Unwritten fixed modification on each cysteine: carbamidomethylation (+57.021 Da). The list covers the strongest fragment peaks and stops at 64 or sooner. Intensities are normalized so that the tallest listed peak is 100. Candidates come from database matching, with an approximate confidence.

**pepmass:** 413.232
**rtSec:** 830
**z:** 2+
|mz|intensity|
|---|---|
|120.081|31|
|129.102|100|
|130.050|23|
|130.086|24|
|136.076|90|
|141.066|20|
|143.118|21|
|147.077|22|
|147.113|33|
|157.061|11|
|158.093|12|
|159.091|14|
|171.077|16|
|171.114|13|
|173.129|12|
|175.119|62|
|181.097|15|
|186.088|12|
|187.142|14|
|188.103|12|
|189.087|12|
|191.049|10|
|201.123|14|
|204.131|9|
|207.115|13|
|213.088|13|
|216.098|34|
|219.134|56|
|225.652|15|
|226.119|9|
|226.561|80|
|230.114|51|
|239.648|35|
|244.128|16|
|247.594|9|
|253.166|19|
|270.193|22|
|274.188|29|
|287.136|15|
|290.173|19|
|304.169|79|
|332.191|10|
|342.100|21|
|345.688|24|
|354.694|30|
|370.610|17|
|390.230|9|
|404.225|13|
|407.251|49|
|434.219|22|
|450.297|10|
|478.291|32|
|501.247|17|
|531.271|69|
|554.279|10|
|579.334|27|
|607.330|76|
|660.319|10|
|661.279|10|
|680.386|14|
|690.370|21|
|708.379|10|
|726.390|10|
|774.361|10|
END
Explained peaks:
b5++ 304.17
b5 607.33
y2 219.13
b3 407.25
b4++ 239.65
b4 478.29
b6++ 354.69
a5 579.33
b6-H2O++ 345.69
b2 270.19
b6-H2O 690.37
b2-NH3 253.17
a6 680.39
y2-H2O 201.12
precursor-H2O++ 404.23
b6 708.38
a4 450.30
b3-NH3 390.23
Top hit: LRHAETV
Match confidence: 0.90
Modified residues: none; Molecular formula: C35H60N12O11; Calculated mass: 824.4505 Da; Matched intensity: 33%; Bond coverage: 5 of 6; Protein match: Uncharacterized protein (Ferpe_1343, H9UD27); Location: 379-385; Taxon: Fervidobacterium pennivorans; Precursor neutral mass: 824.449 Da; Order not shown by the fragments: L1-R2

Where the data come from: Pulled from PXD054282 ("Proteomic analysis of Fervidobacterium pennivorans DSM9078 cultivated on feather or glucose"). The sample analysed here came from Fervidobacterium pennivorans DSM 9078. Sample conditions: strain: DSM 9078; genome: CP003260. Proteolysis: trypsin. Measured on Orbitrap Exploris 480.